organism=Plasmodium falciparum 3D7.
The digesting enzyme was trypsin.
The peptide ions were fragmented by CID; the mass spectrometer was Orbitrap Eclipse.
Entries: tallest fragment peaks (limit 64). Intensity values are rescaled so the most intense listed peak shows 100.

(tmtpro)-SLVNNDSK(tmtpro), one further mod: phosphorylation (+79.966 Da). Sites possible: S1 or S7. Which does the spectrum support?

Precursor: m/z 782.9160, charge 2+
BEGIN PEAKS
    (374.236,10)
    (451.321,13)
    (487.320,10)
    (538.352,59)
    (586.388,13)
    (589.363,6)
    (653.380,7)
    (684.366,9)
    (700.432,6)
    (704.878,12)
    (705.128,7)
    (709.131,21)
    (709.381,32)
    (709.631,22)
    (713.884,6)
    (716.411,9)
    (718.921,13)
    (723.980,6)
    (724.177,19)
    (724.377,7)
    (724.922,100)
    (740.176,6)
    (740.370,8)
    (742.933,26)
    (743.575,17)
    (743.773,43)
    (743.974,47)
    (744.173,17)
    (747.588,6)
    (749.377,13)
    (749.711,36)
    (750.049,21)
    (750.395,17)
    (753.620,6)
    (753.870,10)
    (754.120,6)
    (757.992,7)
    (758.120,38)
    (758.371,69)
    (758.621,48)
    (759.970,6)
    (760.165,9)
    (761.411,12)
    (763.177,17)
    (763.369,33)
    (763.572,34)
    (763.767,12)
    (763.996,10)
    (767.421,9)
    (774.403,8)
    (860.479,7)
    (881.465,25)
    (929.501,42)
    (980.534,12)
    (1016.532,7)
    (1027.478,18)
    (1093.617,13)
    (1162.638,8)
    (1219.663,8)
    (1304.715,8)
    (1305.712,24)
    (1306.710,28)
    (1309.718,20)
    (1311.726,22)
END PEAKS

Site: S1. Peptide: (tmtpro)-S(ph)LVNNDSK(tmtpro). S1, not S7, is consistent with y2 at 538.352, y5 at 881.465 and b6 at 1027.478.

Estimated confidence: 0.99
Annotated peaks: y1 = 451.321, b2-H3PO4 = 487.320, y2 = 538.352, b3-H3PO4 = 586.388, y3 = 653.380, b3 = 684.366, b4-H3PO4 = 700.432, y4-NH3 = 750.395, y4 = 767.421, p-NH3(2+) = 774.403, y5 = 881.465, b6-H3PO4 = 929.501, y6 = 980.534, b7-H3PO4 = 1016.532, b6 = 1027.478, y7 = 1093.617